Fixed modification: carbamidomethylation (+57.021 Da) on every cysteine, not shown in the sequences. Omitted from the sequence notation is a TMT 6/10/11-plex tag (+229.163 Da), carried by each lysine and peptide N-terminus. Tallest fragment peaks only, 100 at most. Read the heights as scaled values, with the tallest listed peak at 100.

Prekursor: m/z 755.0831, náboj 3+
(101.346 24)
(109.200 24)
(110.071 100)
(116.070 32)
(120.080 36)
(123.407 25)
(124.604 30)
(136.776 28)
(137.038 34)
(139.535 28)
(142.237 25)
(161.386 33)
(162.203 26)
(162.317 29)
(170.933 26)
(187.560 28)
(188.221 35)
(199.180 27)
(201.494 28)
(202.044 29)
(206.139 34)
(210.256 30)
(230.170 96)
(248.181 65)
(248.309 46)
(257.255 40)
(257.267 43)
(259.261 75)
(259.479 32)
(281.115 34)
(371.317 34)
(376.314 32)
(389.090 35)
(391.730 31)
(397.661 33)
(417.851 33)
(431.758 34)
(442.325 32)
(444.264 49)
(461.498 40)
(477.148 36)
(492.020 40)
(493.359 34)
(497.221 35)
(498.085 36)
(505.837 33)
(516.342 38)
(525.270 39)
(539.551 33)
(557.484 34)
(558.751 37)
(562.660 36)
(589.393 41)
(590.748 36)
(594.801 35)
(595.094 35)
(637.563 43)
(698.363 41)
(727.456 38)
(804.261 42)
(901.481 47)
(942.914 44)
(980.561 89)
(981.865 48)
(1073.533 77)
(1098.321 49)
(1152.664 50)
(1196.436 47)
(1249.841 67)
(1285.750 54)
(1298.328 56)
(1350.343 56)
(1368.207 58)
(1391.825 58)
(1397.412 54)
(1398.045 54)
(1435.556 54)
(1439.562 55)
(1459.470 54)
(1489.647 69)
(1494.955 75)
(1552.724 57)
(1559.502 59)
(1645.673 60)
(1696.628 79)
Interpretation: VLFLYDIPPETTEEVLR - very likely
Molecular formula: C103[13C]4H168N21[15N]O31; Monoisotopic mass: 2262.2350 Da; Intensity explained: 10%; Source protein: Nucleolin (MGAL_10B010794, A0A8B6CDF0); Protein's organism: Mytilus galloprovincialis; Order taken from the database: V1-L2, L4-D6, I7-P8, P9-R17
Identified fragments:
ion	m/z
immonium F	120.080
whole tag	230.170
b(2)	442.325
b(3)	589.393
b(6)	980.561
y(9)	1073.533

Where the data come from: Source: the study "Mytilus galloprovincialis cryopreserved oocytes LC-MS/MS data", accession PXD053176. Species of origin: Mytilus galloprovincialis. Sample details: material: oocytes; multiplexed conditions: seawater control, DMSO 1.5 M, ethylene glycol 1.5 M, each cryoprotectant with flash freezing or monitored slow freezing; fraction: 5. Proteins were cut into peptides with trypsin. These spectra were measured on LTQ Orbitrap Elite.